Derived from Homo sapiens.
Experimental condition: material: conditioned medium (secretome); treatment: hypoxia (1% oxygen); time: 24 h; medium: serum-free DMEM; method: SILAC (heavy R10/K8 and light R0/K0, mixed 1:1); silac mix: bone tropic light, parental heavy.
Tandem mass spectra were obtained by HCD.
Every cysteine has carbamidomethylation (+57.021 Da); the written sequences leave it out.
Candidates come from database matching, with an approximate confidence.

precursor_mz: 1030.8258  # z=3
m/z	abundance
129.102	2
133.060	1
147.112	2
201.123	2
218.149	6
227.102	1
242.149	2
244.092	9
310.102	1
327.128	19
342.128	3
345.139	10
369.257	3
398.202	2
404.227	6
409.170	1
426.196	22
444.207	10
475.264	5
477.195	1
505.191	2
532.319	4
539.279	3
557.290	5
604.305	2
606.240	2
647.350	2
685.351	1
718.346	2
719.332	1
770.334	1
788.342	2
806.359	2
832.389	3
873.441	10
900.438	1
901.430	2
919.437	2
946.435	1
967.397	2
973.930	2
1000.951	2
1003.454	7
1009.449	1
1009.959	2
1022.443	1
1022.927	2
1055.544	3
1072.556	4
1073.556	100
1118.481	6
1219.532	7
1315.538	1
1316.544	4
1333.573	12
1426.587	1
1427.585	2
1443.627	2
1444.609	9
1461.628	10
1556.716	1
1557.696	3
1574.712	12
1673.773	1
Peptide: AENAGDVAFVKDVTVLQNTDGNNNEAWAK, confident, 99%
Formula: C132H204N38O48
Monoisotopic mass: 3089.4690 Da
Error: -4.3 ppm
Share of listed intensity explained: 32%
Bonds covered: 15 of 28
Protein's organism: Homo sapiens
Precursor neutral mass: 3089.456 Da
Stretches of unproven order: A1-T14
Marked peaks: y12 at 1333.573, y14 at 1574.712, y13 at 1461.628, int AGD at 244.092, y13-NH3 at 1444.609, y9 at 1003.454, y11 at 1219.532, y3 at 404.227, y10 at 1118.481, y2 at 218.149, y4 at 475.264, y12-NH3 at 1316.544, y14-NH3 at 1557.696, y7 at 832.389, y2-NH3 at 201.123, y5 at 604.305, y1 at 147.112, y13-H2O at 1443.627, y6 at 718.346, y1-H2O at 129.102, y8 at 946.435, y15 at 1673.773